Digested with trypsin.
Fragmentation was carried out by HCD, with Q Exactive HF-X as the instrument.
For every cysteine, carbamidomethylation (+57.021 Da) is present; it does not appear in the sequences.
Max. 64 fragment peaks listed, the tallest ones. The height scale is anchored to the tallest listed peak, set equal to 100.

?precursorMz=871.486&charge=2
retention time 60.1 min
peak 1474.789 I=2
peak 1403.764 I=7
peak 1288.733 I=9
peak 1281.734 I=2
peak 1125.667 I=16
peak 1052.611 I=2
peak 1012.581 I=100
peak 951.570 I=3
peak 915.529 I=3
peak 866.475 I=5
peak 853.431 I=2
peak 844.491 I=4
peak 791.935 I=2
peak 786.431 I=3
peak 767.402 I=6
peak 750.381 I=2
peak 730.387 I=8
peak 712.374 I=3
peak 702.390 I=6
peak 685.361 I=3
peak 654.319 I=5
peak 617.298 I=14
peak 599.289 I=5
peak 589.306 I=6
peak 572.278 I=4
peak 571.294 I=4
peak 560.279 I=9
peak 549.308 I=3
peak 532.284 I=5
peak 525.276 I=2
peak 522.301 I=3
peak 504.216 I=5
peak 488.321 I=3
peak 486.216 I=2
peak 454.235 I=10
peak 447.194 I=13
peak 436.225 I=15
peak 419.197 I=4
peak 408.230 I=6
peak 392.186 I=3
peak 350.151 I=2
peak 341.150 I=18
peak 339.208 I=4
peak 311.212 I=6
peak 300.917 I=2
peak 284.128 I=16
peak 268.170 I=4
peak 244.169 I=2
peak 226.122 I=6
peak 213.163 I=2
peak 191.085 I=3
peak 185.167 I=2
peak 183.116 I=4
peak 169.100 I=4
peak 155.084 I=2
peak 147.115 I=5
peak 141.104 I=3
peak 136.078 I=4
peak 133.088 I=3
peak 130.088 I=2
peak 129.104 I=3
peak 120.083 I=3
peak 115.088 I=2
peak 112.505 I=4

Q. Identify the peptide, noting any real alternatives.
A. IGPADYIPALNEELVK
Probability: 99%

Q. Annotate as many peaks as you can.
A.
  129.104 y1-H2O
  130.088 y1-NH3
  136.078 imm(Y)
  141.104 int. PA-CO
  147.115 y1
  155.084 int. GP
  169.100 int. PA
  185.167 int. LV-CO
  213.163 int. LV
  226.122 int. GPA
  268.170 b3
  284.128 int. PAD
  311.212 a4
  339.208 b4
  341.150 int. GPAD
  392.186 int. DYI
  436.225 b5-H2O
  447.194 int. PADY
  454.235 b5
  525.276 int. PALNE
  560.279 int. PADYI
  589.306 a6
  599.289 b6-H2O
  617.298 b6
  654.319 int. PALNEE
  702.390 y12^2
  712.374 b7-H2O
  730.387 b7
  786.431 y14^2
  844.491 y7
  915.529 y8
  1012.581 y9
  1125.667 y10
  1288.733 y11
  1403.764 y12
  1474.789 y13

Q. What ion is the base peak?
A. The ion y9 gives the peak at m/z 1012.581; it corresponds to the last 9 residues (PALNEELVK), charge 1+.

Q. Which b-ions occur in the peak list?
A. b3, b4, b5, b6 and b7.

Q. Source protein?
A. FMN-binding protein (MX635_08755, A0AAW8RBX1, Carnobacterium divergens), residues 124 to 139; number of other genes with the same peptide: 1.

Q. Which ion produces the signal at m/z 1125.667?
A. m/z 1125.667 = y10; the last 10 residues (IPALNEELVK), charge 1+.